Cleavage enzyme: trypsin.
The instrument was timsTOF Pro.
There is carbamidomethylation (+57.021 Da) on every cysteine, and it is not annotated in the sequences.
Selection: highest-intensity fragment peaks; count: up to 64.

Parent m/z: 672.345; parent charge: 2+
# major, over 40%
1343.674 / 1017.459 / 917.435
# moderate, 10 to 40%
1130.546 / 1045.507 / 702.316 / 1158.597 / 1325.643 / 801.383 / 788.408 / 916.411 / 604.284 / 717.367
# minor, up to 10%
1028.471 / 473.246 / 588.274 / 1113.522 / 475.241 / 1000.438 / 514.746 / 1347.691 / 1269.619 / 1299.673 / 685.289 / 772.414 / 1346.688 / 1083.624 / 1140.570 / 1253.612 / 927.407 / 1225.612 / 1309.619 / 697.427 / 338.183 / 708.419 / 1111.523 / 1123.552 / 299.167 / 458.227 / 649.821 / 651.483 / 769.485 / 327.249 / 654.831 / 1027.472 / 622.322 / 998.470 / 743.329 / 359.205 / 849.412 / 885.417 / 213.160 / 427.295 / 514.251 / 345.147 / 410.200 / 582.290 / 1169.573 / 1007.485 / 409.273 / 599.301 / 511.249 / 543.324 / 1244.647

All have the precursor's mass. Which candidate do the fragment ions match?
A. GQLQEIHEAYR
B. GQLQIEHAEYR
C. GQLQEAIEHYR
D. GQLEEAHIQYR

Select C (GQLQEAIEHYR). Matched b and y ions per candidate: 7 for A, 6 for B, 10 for C and 5 for D.

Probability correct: 99%
Peak assignments: {"p": 1343.674, "y7": 917.435, "y8": 1045.507, "y9": 1158.597, "y6": 788.408, "y4": 604.284, "y5": 717.367, "y8-NH3": 1028.471, "y3": 475.241, "y8-NH3(2+)": 514.746, "y10-NH3": 1269.619, "y9-H2O": 1140.570, "y2": 338.183, "b3": 299.167, "y8-H2O(2+)": 514.251, "b4-NH3": 410.200, "b10": 1169.573}
Another precursor seems to contribute: VLITDVNDNSPR, 2+, precursor 671.86. Ions: b2 213.160, y3 359.205, b4 427.295, y4 473.246, y5 588.274, y6 702.316, y7 801.383, y8 916.411, y9 1017.459, y10 1130.546